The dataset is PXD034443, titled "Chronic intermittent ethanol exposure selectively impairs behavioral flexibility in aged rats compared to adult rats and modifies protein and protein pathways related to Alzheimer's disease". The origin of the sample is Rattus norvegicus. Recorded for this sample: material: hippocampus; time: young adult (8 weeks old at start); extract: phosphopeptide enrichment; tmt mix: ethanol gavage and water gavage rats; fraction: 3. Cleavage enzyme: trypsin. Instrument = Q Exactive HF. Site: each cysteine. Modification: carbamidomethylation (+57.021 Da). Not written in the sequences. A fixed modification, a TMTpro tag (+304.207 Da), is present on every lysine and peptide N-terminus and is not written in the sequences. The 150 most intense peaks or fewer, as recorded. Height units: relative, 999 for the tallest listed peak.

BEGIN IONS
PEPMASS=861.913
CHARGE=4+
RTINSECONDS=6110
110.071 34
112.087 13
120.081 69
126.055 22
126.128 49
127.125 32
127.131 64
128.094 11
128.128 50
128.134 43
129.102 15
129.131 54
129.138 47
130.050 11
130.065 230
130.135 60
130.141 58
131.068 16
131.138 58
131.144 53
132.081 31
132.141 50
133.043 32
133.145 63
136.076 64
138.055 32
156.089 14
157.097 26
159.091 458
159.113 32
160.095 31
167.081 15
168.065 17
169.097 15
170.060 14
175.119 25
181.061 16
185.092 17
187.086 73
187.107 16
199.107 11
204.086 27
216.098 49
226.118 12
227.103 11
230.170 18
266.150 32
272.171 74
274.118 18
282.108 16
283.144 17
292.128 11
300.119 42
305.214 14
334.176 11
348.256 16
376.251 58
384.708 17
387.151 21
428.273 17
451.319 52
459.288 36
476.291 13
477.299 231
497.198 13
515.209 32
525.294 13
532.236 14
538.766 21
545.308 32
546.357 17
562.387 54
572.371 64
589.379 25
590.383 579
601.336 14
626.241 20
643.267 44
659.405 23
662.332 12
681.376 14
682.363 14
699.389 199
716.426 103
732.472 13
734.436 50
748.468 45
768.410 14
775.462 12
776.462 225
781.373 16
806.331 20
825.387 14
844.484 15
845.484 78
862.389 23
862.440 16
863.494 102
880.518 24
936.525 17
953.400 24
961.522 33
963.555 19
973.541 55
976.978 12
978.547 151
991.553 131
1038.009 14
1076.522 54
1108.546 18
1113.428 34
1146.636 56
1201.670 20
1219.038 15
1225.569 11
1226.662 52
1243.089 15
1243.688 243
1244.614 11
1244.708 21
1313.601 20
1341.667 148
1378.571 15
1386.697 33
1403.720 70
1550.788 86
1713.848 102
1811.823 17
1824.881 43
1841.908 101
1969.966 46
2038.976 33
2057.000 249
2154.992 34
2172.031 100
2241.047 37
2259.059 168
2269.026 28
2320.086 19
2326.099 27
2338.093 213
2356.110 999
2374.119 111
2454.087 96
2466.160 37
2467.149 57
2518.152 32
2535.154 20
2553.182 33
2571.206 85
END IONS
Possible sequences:
- ATLWSQPSDSQQYFCPPAPLS(ph)PSSRPR (98%)
Theoretical neutral mass: 3443.6294 Da
Bond coverage: 15 of 26
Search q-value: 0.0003
Species: Rattus norvegicus
Observed mass: 3443.623 Da
Peak annotations:
ion	m/z
Imm-R-NH3	112.087
Imm-F	120.081
tag reporter	126.128
tag reporter	127.125
tag reporter	127.131
tag reporter	128.128
tag reporter	128.134
tag reporter	129.131
tag reporter	129.138
tag reporter	130.135
tag reporter	130.141
tag reporter	131.138
tag reporter	131.144
tag reporter	132.141
Imm-C(cam)	133.043
tag reporter	133.145
Imm-Y	136.076
internal PS-CO	157.097
Imm-W	159.091
Imm-W 13C	160.095
internal PS-H2O	167.081
internal PA	169.097
y1	175.119
internal PS	185.092
internal SQ	216.098
internal QP	226.118
internal PPA	266.150
y2	272.171
internal WS	274.118
internal PSD-H2O	282.108
internal QY	292.128
internal PSD	300.119
tag ion	305.214
a1	348.256
b1	376.251
y7-H3PO4^2+	384.708
internal PSDS	387.151
y3	428.273
b2-H2O	459.288
b2	477.299
internal PSDSQ	515.209
y10-H3PO4^2+	525.294
y9^2+	538.766
a3	562.387
b3-H2O	572.371
b3	590.383
internal PSDSQQ	643.267
y12-H2O^2+	662.332
y6-H2O	681.376
y6-NH3	682.363
y6	699.389
a4	748.468
y7-H3PO4	768.410
b4	776.462
b5-H2O	845.484
a6	963.555
b6-H2O	973.541
y9-H3PO4	978.547
b6	991.553
y9	1076.522
y11-H3PO4	1146.636
y21-NH3^2+	1219.038
y12-H3PO4	1243.688
y11	1244.614
y12	1341.667
y13-H3PO4	1403.720
y14-H3PO4	1550.788
y15-H3PO4	1713.848
y15	1811.823
y16-H3PO4	1841.908
y17-H3PO4	1969.966
y18-H3PO4	2057.000
y18	2154.992
y19-H3PO4	2172.031
y20-H3PO4	2259.059
y21-H3PO4	2356.110
y21	2454.087
b19	2466.160
b19 13C	2467.149
y23-H3PO4	2571.206